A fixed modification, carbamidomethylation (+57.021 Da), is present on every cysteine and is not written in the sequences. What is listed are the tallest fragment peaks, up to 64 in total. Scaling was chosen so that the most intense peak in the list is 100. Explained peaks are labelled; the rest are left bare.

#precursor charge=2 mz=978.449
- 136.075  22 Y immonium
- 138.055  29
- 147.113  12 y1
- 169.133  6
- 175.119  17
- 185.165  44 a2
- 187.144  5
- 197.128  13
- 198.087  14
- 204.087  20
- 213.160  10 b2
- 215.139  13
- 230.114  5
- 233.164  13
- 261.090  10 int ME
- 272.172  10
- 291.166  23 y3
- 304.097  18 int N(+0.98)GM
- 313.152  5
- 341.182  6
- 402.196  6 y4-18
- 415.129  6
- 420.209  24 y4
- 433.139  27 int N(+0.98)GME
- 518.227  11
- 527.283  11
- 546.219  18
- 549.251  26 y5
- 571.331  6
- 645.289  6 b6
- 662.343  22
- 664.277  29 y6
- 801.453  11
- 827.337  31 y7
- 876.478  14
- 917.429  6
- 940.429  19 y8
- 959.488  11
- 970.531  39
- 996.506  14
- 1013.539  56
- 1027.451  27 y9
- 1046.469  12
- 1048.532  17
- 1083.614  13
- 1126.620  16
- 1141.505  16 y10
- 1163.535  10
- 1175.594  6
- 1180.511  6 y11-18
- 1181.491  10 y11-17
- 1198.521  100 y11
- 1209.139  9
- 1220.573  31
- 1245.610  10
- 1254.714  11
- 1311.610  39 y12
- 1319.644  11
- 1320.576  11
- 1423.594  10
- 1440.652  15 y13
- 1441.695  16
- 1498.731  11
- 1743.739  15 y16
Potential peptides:
#1 VLN(+0.98)GMEIGNSLYDEEGSK | 0.95
PTMs: deamidation on N3
Formula: C82H130N20O33S
Backbone bonds with an ion: 13 of 17
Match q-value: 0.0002
Protein match: Phosphoglycerate kinase (DPMN_103136, A0A9D4H9A4)
Location: 245-262
Protein's organism: Dreissena polymorpha
Precursor neutral mass: 1954.883 Da

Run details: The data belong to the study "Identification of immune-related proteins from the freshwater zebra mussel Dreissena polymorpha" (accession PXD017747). This sample is of Dreissena polymorpha origin. The proteins had been digested by trypsin. Instrument of acquisition: Q Exactive HF.